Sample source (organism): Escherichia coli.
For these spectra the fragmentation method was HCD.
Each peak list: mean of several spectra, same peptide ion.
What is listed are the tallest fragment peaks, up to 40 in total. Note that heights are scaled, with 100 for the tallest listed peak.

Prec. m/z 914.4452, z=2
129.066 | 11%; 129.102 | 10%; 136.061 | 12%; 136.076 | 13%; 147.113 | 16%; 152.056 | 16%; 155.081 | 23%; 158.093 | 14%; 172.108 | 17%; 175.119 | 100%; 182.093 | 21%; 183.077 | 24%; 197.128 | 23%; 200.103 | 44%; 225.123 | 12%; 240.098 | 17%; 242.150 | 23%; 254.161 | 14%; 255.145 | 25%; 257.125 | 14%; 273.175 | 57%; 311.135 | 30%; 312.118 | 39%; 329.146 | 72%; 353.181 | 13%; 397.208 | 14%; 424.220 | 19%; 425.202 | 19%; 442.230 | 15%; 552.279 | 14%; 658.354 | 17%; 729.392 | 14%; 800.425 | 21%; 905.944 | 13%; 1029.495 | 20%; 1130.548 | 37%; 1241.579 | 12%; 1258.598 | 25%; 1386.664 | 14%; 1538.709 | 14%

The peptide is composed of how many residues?
Its length is 17 residues.

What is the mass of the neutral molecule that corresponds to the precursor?
1826.876 Da, which is the difference m/z − 1.00728 multiplied by 2.

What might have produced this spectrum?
{"QAELQQTNDAATVADPR": "confident"}

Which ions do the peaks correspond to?
y1 = 175.12, y6 = 658.35, y7 = 729.39, y8 = 800.43, y10 = 1029.50, y11 = 1130.55, y12 = 1258.60, y13 = 1386.66, b2 = 200.10, b3 = 329.15, b4 = 442.23, y1-17 = 158.09, y2-18 = 254.16, y2-17 = 255.15, y12-17 = 1241.58, b2-18 = 182.09, b2-17 = 183.08, b3-18 = 311.14, b3-17 = 312.12, b4-18 = 424.22, b4-17 = 425.20, b5-18 = 552.28, b15-18 = 1538.71, a2 = 172.11, LQ internal = 242.15, QQ internal = 257.13

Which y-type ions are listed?
y1, y6, y7, y8, y10, y11, y12 and y13.